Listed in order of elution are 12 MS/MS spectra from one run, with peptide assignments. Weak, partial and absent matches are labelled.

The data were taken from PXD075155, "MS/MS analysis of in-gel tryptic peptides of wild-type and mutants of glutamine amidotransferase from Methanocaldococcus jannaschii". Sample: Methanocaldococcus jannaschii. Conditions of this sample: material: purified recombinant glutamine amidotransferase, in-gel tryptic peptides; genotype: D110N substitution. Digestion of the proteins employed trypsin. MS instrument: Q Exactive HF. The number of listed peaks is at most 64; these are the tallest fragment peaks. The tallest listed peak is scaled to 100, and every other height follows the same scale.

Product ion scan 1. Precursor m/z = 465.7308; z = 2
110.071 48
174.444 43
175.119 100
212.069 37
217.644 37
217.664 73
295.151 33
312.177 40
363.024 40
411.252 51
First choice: NGGQYVHR 65%; alternatively another sequence or form 35%
Interpreted peaks: 175.119 -> y1; 411.252 -> y3; 110.071 -> Imm-H; 312.177 -> y2; 212.069 -> b3-NH3; 295.151 -> y2-NH3

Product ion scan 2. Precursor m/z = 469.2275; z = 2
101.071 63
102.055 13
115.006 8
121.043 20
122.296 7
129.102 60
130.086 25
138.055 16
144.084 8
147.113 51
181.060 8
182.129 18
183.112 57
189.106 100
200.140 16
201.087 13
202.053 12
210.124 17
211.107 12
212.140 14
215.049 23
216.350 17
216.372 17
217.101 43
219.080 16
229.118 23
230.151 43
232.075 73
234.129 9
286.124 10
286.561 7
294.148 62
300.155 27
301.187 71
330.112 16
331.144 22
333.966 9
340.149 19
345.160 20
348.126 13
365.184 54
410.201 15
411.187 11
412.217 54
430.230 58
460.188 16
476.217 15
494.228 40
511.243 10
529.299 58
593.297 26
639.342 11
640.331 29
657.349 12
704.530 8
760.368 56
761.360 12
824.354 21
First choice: ICQVEAM[+15.9949]K 99%
Interpreted peaks: 189.106 -> a2; 301.187 -> y3-CH4SO; 101.071 -> Imm-Q; 294.148 -> y2; 129.102 -> y1-H2O; 529.299 -> y5-CH4SO; 430.230 -> y4-CH4SO; 760.368 -> y7-CH4SO; 365.184 -> y3; 147.113 -> y1; 230.151 -> y2-CH4SO; 217.101 -> b2; 494.228 -> y4; 300.155 -> internal VEA; 593.297 -> y5; 130.086 -> y1-NH3; 331.144 -> internal CQV; 345.160 -> b3; 460.188 -> internal CQVE; 476.217 -> y4-H2O; 102.055 -> Imm-E

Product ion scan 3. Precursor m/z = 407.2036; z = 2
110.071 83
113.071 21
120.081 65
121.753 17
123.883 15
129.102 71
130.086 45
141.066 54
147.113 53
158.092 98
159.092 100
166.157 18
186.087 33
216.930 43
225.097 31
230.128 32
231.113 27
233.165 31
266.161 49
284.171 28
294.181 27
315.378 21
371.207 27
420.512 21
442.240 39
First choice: NAWASHK 99%
Interpreted peaks: 159.092 -> Imm-W; 158.092 -> a2; 110.071 -> Imm-H; 129.102 -> y1-H2O; 147.113 -> y1; 266.161 -> y2-H2O; 130.086 -> y1-NH3; 442.240 -> y4; 186.087 -> b2; 225.097 -> internal SH; 284.171 -> y2; 371.207 -> y3

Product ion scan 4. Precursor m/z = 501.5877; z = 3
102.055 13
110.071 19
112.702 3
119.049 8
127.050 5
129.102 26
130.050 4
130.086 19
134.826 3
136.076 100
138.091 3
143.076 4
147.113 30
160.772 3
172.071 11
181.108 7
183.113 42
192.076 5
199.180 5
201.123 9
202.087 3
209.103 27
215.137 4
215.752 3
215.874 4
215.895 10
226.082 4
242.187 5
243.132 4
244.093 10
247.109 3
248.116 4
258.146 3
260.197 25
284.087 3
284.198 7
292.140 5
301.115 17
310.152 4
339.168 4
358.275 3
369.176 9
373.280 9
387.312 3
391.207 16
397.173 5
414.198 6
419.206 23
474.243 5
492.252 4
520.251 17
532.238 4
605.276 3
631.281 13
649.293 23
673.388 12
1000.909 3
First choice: EVAHTEYGNEILK 90%
Interpreted peaks: 136.076 -> Imm-Y; 147.113 -> y1; 209.103 -> internal AH; 129.102 -> y1-H2O; 260.197 -> y2; 419.206 -> b4-H2O; 649.293 -> b6-H2O; 130.086 -> y1-NH3; 110.071 -> Imm-H; 301.115 -> internal GNE; 520.251 -> b5-H2O; 102.055 -> a1; 673.388 -> y6; 172.071 -> internal GN; 244.093 -> internal NE; 201.123 -> a2; 373.280 -> y3; 181.108 -> internal AH-CO; 414.198 -> internal GNEI; 292.140 -> internal AHT-H2O; 242.187 -> y2-H2O; 474.243 -> y8-H2O++; 243.132 -> internal EI; 226.082 -> internal NE-H2O; 215.137 -> internal EI-CO; 310.152 -> internal AHT

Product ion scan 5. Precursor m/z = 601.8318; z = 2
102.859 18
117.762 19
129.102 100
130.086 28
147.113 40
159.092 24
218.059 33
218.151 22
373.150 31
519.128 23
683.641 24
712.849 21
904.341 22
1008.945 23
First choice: KNCIDIALNAK 60%; alternatively another sequence or form 40%
Interpreted peaks: 129.102 -> y1-H2O; 147.113 -> y1; 130.086 -> y1-NH3; 218.151 -> y2

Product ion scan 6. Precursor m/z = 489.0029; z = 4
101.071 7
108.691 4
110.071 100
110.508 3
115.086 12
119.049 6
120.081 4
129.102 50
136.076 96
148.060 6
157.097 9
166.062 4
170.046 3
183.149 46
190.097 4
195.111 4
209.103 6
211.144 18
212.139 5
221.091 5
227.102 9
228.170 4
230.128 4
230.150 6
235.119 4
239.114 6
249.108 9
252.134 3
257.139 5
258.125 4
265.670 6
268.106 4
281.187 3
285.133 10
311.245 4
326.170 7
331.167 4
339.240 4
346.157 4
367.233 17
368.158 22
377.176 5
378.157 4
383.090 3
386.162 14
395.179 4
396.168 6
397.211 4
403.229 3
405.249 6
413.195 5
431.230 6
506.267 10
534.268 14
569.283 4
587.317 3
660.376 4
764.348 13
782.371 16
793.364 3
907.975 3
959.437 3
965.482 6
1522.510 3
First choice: TKPIYGVQFHPEVAHTE 85%; alternatively another sequence or form 15%
Interpreted peaks: 110.071 -> Imm-H; 136.076 -> Imm-Y; 129.102 -> internal GV-CO; 183.149 -> internal PI-CO; 368.158 -> y3-H2O; 211.144 -> internal PI; 782.371 -> y7; 386.162 -> y3; 534.268 -> internal PEVAH; 764.348 -> y7-H2O; 285.133 -> internal FH; 157.097 -> internal GV; 227.102 -> internal PE; 249.108 -> y2; 101.071 -> Imm-Q; 326.170 -> internal PEV; 431.230 -> internal PIYG; 230.150 -> b2; 239.114 -> internal HT; 148.060 -> y1; 209.103 -> internal AH; 257.139 -> internal FH-CO; 413.195 -> internal QFH; 212.139 -> b2-H2O; 221.091 -> internal YG; 235.119 -> internal HP; 397.211 -> internal PEVA; 339.240 -> internal KPI; 120.081 -> Imm-F; 660.376 -> b6

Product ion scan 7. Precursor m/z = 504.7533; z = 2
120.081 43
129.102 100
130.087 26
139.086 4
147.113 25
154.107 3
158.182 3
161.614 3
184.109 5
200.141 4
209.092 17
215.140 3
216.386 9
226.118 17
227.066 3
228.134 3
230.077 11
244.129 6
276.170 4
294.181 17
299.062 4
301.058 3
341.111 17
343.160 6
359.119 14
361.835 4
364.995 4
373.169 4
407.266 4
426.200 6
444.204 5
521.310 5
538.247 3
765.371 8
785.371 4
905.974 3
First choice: DKENDLFK 98%
Interpreted peaks: 129.102 -> y1-H2O; 120.081 -> Imm-F; 130.087 -> y1-NH3; 147.113 -> y1; 226.118 -> b2-H2O; 341.111 -> internal END-H2O; 294.181 -> y2; 359.119 -> internal END; 765.371 -> y6; 244.129 -> b2; 343.160 -> internal NDL; 407.266 -> y3; 276.170 -> y2-H2O; 373.169 -> b3

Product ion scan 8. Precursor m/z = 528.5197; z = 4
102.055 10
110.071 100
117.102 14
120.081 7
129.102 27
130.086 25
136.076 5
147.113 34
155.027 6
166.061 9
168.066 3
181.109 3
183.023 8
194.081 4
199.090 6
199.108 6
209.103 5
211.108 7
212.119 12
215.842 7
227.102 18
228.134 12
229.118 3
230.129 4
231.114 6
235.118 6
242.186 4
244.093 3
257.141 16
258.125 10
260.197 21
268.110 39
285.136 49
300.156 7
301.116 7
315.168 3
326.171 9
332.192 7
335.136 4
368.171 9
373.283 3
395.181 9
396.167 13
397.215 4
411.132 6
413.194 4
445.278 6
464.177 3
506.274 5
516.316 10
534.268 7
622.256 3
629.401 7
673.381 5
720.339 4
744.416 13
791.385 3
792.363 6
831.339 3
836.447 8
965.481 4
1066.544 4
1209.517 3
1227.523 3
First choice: VQFHPEVAHTEYGNEILK 90%
Interpreted peaks: 110.071 -> Imm-H; 147.113 -> y1; 129.102 -> y1-H2O; 130.086 -> y1-NH3; 260.197 -> y2; 228.134 -> b2; 102.055 -> Imm-E; 326.171 -> internal PEV; 836.447 -> y7; 300.156 -> internal EVA; 211.108 -> b2-NH3; 120.081 -> Imm-F; 534.268 -> internal PEVAH; 301.116 -> internal GNE; 136.076 -> Imm-Y; 673.381 -> y6; 413.194 -> internal QFH; 965.481 -> y8; 335.136 -> internal YGN; 242.186 -> y2-H2O; 1066.544 -> y9; 720.339 -> b6-H2O; 373.283 -> y3; 464.177 -> internal EYGN; 791.385 -> y14-H2O++

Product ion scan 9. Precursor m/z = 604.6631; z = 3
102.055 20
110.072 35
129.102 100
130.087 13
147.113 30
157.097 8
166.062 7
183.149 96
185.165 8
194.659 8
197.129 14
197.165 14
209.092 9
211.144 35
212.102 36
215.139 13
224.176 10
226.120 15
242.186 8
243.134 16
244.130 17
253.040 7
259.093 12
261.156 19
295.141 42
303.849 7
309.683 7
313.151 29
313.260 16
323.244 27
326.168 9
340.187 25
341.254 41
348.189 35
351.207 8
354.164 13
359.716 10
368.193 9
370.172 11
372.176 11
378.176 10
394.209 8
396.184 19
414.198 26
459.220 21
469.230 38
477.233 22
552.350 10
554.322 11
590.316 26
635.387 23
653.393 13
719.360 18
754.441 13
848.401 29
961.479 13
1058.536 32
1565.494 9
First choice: KIVPNTTPLEEIESNK 99%
Interpreted peaks: 129.102 -> y1-H2O; 295.141 -> internal PNT-H2O; 341.254 -> b3; 469.230 -> internal PLEE; 348.189 -> y3; 211.144 -> b4-NH3++; 1058.536 -> y9; 147.113 -> y1; 313.151 -> internal PNT; 848.401 -> y7; 323.244 -> b3-H2O; 590.316 -> y5; 414.198 -> internal PNTT; 340.187 -> internal PLE; 635.387 -> b6-H2O; 477.233 -> y4; 459.220 -> y4-H2O; 102.055 -> Imm-E; 261.156 -> y2; 719.360 -> y6; 244.130 -> y2-NH3; 313.260 -> a3; 961.479 -> y8; 653.393 -> b6; 754.441 -> b7; 130.087 -> y1-NH3; 354.164 -> internal LEE-H2O; 372.176 -> internal LEE; 224.176 -> b2-H2O; 552.350 -> b5; 242.186 -> b2

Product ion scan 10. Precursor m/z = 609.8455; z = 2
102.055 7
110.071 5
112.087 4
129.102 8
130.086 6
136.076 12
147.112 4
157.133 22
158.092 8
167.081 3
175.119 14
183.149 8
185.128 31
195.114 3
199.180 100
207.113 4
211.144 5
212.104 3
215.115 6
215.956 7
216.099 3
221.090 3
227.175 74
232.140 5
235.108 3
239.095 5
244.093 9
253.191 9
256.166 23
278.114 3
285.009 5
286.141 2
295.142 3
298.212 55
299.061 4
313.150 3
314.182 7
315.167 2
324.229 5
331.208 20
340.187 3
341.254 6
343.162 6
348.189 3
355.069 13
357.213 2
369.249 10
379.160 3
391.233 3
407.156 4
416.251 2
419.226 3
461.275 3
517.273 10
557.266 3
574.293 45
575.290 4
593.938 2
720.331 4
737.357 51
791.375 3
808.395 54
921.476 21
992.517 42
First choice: LIALAYGGEVGR 99%
Interpreted peaks: 199.180 -> a2; 227.175 -> b2; 298.212 -> b3; 808.395 -> y8; 737.357 -> y7; 574.293 -> y6; 992.517 -> y10; 185.128 -> internal IA; 256.166 -> internal ALA; 157.133 -> internal IA-CO; 921.476 -> y9; 331.208 -> y3; 175.119 -> y1; 136.076 -> Imm-Y; 369.249 -> internal IALA; 517.273 -> y5; 244.093 -> internal GGE; 158.092 -> y1-NH3; 102.055 -> Imm-E; 314.182 -> y3-NH3; 343.162 -> internal GGEV; 215.115 -> y2-NH3; 232.140 -> y2; 407.156 -> internal YGGE; 207.113 -> internal AY-CO; 112.087 -> Imm-R-NH3; 720.331 -> y7-NH3; 348.189 -> internal LAY; 791.375 -> y8-NH3; 278.114 -> internal YGG; 419.226 -> internal ALAY; 235.108 -> internal AY; 557.266 -> y6-NH3; 221.090 -> internal YG; 286.141 -> internal GEV

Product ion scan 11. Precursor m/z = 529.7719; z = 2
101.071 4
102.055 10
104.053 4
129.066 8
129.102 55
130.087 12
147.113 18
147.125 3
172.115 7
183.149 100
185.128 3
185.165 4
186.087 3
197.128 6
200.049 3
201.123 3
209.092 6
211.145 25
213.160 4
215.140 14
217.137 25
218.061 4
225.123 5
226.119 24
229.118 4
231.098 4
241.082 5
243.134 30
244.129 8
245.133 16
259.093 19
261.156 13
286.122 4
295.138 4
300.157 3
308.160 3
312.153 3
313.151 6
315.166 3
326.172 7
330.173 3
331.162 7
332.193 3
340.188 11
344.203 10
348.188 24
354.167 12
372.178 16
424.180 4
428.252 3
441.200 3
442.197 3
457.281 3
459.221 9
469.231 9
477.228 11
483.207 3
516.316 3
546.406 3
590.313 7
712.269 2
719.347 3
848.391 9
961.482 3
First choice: PLEEIESNK 99%
Interpreted peaks: 183.149 -> a2; 129.102 -> y1-H2O; 243.134 -> internal LE; 211.145 -> b2; 348.188 -> y3; 259.093 -> internal EE; 147.113 -> y1; 372.178 -> internal LEE; 215.140 -> internal LE-CO; 261.156 -> y2; 354.167 -> internal LEE-H2O; 130.087 -> y1-NH3; 477.228 -> y4; 340.188 -> b3; 102.055 -> Imm-E; 459.221 -> y4-H2O; 469.231 -> b4; 848.391 -> y7; 244.129 -> y2-NH3; 590.313 -> y5; 331.162 -> y3-NH3; 241.082 -> internal EE-H2O; 225.123 -> internal LE-H2O; 231.098 -> internal EE-CO; 961.482 -> y8; 330.173 -> y3-H2O; 719.347 -> y6

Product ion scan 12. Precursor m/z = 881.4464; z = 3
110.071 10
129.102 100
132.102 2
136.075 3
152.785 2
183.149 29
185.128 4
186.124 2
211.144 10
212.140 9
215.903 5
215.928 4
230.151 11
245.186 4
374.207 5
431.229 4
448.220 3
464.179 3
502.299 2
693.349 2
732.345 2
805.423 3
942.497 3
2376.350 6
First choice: TKPIYGVQFHPEVAHTEYGNEIL 60%; alternatively another sequence or form 40%
Interpreted peaks: 230.151 -> b2; 110.071 -> Imm-H; 212.140 -> b2-H2O; 245.186 -> y2; 136.075 -> Imm-Y; 132.102 -> y1